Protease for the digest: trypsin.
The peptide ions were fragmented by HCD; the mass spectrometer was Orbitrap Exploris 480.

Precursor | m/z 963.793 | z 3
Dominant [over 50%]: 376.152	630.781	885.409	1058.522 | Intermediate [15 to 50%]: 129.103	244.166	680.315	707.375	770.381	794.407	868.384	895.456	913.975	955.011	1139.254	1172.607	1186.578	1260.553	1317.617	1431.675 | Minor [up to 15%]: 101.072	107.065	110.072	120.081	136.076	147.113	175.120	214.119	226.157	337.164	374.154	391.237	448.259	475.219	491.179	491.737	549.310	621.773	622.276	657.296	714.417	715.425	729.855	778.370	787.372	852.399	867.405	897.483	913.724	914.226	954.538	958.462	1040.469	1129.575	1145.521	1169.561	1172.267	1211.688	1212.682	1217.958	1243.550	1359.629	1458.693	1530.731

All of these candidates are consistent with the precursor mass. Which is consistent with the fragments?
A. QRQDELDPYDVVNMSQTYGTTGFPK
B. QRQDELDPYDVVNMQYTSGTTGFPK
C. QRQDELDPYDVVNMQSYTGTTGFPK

B. b and y ions that find a matching peak: 22 for A, 25 for B and 23 for C.

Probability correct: 0.99
Labelled peaks: 885.409: b7, 630.781: b10²⁺, 376.152: DPY internal, 1058.522: y10, 895.456: y9, 680.315: b11²⁺, 244.166: y2, 1260.553: b10, 1431.675: y13, 129.103: y1-H2O, 1186.578: y11, 794.407: y8, 770.381: b6, 868.384: b7-NH3, 707.375: y7, 1317.617: y12, 491.179: DPYD internal, 1359.629: b11, 136.076: immonium Y, 867.405: b7-H2O, 1169.561: y11-NH3, 1458.693: b12, 622.276: b10-H2O²⁺ iso1, 475.219: PYDV internal, 621.773: b10-H2O²⁺, 729.855: b12²⁺, 1145.521: b9, 147.113: y1, 852.399: b14²⁺, 448.259: y4, 657.296: b5, 214.119: VN internal, 101.072: a1, 549.310: y5, 1530.731: y14, 120.081: immonium F, 491.737: b8²⁺, 391.237: y3, 226.157: y2-H2O, 374.154: NMQ internal